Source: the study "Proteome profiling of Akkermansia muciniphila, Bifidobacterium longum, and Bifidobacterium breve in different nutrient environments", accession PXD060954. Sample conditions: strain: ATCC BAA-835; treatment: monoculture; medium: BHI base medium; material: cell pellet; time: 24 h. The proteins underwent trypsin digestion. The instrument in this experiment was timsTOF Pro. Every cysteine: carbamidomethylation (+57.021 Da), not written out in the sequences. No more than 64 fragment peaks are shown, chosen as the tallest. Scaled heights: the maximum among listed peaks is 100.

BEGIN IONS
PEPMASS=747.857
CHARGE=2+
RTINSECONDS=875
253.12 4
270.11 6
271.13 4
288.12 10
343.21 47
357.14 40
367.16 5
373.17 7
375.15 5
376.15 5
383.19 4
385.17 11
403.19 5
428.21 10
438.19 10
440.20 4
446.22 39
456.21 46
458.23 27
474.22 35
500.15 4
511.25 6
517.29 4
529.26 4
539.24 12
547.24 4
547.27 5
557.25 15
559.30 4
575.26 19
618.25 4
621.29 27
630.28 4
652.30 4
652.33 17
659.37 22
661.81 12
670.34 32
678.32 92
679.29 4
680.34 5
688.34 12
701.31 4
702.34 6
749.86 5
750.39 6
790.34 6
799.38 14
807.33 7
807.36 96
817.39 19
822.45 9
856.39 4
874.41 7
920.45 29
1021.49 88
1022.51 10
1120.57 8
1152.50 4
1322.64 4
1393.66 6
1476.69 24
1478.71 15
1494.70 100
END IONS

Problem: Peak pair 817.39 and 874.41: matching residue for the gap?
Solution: The gap amounts to 57.02; the matching residue is glycine (G) at residue mass 57.02.

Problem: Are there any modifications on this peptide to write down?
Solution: No, there is none to report.

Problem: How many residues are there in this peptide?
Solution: It contains 14 residues.

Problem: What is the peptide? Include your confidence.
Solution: TADSVTLEGYDPAR
Estimated confidence: 99%
Other possibilities: none close

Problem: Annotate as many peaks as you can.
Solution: 270.11 = b3-H2O | 288.12 = b3 | 343.21 = y3 | 357.14 = b4-H2O | 373.17 = int. ADSV | 375.15 = b4 | 376.15 = int. YDP | 446.22 = a5 | 456.21 = b5-H2O | 458.23 = y4 | 474.22 = b5 | 511.25 = y9++ | 547.27 = a6 | 557.25 = b6-H2O | 575.26 = b6 | 621.29 = y5 | 661.81 = y12++ | 670.34 = b7-H2O | 678.32 = y6 | 688.34 = b7 | 790.34 = y7-NH3 | 799.38 = b8-H2O | 807.36 = y7 | 817.39 = b8 | 856.39 = b9-H2O | 874.41 = b9 | 920.45 = y8 | 1021.49 = y9 | 1120.57 = y10 | 1152.50 = b11 | 1322.64 = y12 | 1393.66 = y13 | 1494.70 = precursor

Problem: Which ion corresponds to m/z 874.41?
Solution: Peak m/z 874.41 -> b9: the first 9 residues (TADSVTLEG), charge 1+.

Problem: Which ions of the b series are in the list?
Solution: b3, b4, b5, b6, b7, b8, b9 and b11.

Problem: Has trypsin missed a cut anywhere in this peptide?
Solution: Count: 0.